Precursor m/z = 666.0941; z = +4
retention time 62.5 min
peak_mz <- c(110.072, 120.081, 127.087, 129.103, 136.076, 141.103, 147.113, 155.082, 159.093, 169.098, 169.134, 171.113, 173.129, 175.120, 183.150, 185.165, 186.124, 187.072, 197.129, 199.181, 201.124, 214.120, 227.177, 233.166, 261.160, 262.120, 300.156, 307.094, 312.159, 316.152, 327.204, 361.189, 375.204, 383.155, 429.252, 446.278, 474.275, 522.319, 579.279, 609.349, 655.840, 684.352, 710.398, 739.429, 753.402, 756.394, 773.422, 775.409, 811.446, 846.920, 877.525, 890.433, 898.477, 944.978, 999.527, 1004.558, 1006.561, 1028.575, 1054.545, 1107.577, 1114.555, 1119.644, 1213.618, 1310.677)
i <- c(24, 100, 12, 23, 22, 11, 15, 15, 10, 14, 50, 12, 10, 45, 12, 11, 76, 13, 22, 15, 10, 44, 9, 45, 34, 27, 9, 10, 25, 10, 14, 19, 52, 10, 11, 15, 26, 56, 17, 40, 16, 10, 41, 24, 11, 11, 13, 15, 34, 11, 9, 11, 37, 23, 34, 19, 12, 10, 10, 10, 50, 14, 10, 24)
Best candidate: IFNVLGEPVDN(-nh3)LGPVDTSTTSPIHR
Reliability: favoured, 70%
Could also be: anything else, outside chance, 30%
Fragment annotation: imm(H) at 110.07, imm(F) at 120.08, int. GP-CO at 127.09, int. GP at 155.08, int. PV-CO at 169.13, int. LG at 171.11, y1 at 175.12, int. NV-CO at 186.12, int. GE at 187.07, int. PV at 197.13, int. NV at 214.12, a2 at 233.17, b2 at 261.16, int. FN at 262.12, int. LGE at 300.16, int. PVD at 312.16, int. VDT at 316.15, int. NVL at 327.20, int. FNV at 361.19, b3 at 375.20, int. DN(-nh3)LG at 383.16, a4 at 446.28, b4 at 474.28, y4 at 522.32, int. PVDN(-nh3)LG at 579.28, y5 at 609.35, y12²⁺ at 655.84, y13²⁺ at 684.35, y6 at 710.40, b7-NH3 at 756.39, b7 at 773.42, y7 at 811.45, y16²⁺ at 846.92, y8 at 898.48, y18²⁺ at 944.98, y9 at 999.53, y10 at 1114.56, y11 at 1213.62, y12 at 1310.68

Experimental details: Enzyme used for proteolysis: trypsin. Tandem mass spectra were obtained by HCD.